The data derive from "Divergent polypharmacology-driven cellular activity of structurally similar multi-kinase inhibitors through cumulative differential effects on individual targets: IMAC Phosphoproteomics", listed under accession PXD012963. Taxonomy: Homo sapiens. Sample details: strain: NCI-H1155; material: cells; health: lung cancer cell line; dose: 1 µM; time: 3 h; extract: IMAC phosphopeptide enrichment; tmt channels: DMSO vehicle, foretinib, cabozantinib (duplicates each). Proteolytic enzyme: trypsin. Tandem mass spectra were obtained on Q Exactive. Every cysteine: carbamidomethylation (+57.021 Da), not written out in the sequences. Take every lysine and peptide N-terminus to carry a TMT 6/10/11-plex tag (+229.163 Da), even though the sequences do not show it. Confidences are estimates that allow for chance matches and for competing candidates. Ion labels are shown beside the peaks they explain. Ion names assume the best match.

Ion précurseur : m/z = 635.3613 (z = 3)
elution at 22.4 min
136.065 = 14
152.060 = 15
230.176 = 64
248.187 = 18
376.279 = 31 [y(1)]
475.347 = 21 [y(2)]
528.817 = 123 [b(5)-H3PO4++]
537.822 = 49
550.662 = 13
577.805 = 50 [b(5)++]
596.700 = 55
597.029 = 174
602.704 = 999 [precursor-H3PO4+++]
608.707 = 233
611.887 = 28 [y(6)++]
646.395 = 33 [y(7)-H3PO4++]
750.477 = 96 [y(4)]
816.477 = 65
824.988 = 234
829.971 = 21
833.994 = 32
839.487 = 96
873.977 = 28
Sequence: ERS(+79.97)KDFQVK
ID confidence: 99%
Chemical formula: C73[13C]12H142N18[15N]3O25P
Error: +4.4 ppm
Cleavages seen: 4 of 8
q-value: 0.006
Protein match: Zinc finger protein 318 (ZNF318, Q5VUA4)
Organism: Homo sapiens